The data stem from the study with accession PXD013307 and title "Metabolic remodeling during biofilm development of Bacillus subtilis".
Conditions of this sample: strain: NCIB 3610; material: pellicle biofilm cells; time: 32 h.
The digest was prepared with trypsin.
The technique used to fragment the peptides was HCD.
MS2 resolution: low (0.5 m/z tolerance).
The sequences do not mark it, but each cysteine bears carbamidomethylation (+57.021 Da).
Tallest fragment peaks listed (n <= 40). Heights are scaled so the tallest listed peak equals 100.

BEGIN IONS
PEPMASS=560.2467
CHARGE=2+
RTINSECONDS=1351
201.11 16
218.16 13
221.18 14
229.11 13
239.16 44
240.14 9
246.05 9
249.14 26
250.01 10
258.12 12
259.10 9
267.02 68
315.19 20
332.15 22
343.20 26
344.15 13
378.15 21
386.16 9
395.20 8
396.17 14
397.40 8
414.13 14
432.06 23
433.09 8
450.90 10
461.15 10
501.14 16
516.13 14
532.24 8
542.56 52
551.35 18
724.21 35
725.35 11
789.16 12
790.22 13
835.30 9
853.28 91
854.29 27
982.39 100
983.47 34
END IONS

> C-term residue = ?
Arginine (R)

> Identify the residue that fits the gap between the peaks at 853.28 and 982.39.
The residue matching the gap of 129.11 is glutamate (E), residue mass 129.04.

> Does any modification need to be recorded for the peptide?
No reportable modification.

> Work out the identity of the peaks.
ion	m/z
y3 +AWR	432.06
y5 +YE	724.21
y6 +E	853.28
y7 +E	982.39
b2 +HE	267.02
b3 +E	396.17
y2-H2O	343.20
y3-H2O	414.13
y6-H2O	835.30
b3-H2O	378.15
a2	239.16
parent-H2O++	551.35
y3 13C	433.09
y5 13C	725.35
y6 13C	854.29
y7 13C	983.47

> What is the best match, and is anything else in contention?
HEEYEAWR (99%)

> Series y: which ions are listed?
y3, y5, y6 and y7.

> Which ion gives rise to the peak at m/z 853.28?
mz=853.28; ion=y6; description=the last 6 residues (EYEAWR), charge 1+

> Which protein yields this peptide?
Nuclease SbcCD subunit C (sbcC, O06714), residues 328 to 335.